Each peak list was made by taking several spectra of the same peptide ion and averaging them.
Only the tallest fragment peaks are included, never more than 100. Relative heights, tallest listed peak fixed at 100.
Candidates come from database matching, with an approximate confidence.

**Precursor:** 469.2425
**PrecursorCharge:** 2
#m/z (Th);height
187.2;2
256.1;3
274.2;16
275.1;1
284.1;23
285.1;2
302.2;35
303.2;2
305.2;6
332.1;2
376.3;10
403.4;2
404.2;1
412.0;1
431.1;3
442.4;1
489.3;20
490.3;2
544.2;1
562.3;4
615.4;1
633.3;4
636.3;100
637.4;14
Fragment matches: 274.2 is a2, 284.1 is b2-H2O, 302.2 is b2, 305.2 is y3, 376.3 is y4, 431.1 is b3-H2O, 489.3 is y5, 490.3 is y5 M+1, 562.3 is b4, 633.3 is b5, 636.3 is y6, 637.4 is y6 M+1
Suggested sequence: DWFLASAK
Estimated confidence: 99%
Formula: C45H64N10O12
Explained intensity: 92%
Backbone bonds with an ion: 4 of 7

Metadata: Species: Schizosaccharomyces pombe. Tandem mass spectra were obtained by CID. Fragment tolerance: 0.5 m/z.